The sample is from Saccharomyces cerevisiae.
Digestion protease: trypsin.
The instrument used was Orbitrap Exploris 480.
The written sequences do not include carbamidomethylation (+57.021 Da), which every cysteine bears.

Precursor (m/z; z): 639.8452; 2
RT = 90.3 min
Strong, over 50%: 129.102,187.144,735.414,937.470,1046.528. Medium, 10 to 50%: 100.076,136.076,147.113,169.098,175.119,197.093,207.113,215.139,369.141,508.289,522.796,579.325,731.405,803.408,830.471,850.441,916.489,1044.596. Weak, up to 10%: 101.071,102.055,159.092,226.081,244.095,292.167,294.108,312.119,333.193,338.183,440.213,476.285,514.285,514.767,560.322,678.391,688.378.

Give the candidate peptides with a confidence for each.
AYKIDQLNWK, 99%

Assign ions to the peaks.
{"y1": 147.113, "y2": 333.193, "y4": 560.322, "y5": 688.378, "y6": 803.408, "y7": 916.489, "y8": 1044.596, "y8^2+": 522.796, "b4": 476.285, "y1-H2O": 129.102, "y8-NH3^2+": 514.285, "a2": 207.113, "imm(Q)": 101.071, "imm(Y)": 136.076, "imm(W)": 159.092}

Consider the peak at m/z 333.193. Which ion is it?
Peak m/z 333.193 -> y2: the last 2 residues (WK), charge 1+.

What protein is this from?
External NADH-ubiquinone oxidoreductase 1, mitochondrial (NDE1, P40215), residues 453 to 462.

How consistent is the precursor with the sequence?
-0.8 ppm, based on a calculated m/z of 639.8457.

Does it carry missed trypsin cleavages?
1: after K3.